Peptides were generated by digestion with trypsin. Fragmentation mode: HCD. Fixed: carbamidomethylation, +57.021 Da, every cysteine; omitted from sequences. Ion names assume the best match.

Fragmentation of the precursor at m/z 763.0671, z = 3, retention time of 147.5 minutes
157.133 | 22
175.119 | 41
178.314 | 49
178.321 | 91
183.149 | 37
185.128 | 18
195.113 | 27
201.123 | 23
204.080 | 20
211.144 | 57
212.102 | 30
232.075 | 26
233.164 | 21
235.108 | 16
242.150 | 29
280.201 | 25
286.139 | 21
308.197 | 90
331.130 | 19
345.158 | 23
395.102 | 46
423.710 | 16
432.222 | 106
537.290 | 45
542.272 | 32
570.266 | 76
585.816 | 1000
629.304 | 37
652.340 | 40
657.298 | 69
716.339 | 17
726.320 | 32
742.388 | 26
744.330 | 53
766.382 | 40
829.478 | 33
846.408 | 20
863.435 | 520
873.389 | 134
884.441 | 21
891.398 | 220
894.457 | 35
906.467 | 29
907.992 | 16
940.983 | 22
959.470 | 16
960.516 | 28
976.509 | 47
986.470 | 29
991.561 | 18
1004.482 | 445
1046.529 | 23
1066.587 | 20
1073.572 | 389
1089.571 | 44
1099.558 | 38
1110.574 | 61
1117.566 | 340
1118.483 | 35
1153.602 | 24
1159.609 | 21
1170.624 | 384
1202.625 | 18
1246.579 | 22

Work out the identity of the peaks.
y1	175.119
y5	652.340
y6	766.382
y7	863.435
y7^2	432.222
y9	1073.572
y9^2	537.290
y10	1170.624
y10^2	585.816
b5	570.266
b6	657.298
b7	744.330
b8	891.398
b9	1004.482
b10	1117.566
y7-NH3	846.408
y7-NH3^2	423.710
y10-NH3	1153.602
b7-H2O	726.320
b8-H2O	873.389
b9-H2O	986.470
b10-H2O	1099.558
a2	235.108
a5	542.272
a6	629.304
a7	716.339
a10	1089.571
int LP-CO	183.149
int PP	195.113
int LP	211.144
int PN	212.102
int LPP	308.197

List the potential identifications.
DFLGHSSFILPPLPNTQFTR (very high, 99%)

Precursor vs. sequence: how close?
The calculated value is m/z 763.0672, and the resulting error is -0.1 ppm.

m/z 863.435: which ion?
m/z 863.435 represents y7, namely the last 7 residues (PNTQFTR), charge 1+.

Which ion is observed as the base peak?
For m/z 585.816, the assignment is y10^2: the last 10 residues (PPLPNTQFTR), charge 2+.

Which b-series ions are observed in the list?
b5, b6, b7, b8, b9 and b10.